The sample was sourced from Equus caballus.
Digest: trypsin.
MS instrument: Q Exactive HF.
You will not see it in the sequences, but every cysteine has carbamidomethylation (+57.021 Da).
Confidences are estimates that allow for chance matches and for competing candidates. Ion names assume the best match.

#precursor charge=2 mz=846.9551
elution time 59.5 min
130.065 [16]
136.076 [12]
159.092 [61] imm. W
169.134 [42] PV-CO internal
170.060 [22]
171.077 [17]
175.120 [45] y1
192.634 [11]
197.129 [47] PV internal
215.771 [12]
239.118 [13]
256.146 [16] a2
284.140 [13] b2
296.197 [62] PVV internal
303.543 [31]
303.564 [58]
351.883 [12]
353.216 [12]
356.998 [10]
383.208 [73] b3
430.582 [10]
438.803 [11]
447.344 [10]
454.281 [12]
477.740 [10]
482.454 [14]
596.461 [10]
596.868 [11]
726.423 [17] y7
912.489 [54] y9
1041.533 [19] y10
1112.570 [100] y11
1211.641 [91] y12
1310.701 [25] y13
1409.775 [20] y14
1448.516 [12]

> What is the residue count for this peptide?
16 amino acid residues.

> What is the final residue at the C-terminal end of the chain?
R, that is, arginine.

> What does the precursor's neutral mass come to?
1691.896 Da. Working: subtract the proton mass 1.00728 from the m/z, then multiply by 2.

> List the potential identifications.
WPVVVAEGEGQGPLVR
Confidence: 0.90

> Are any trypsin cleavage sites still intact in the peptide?
No missed sites.

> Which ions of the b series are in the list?
b2 and b3.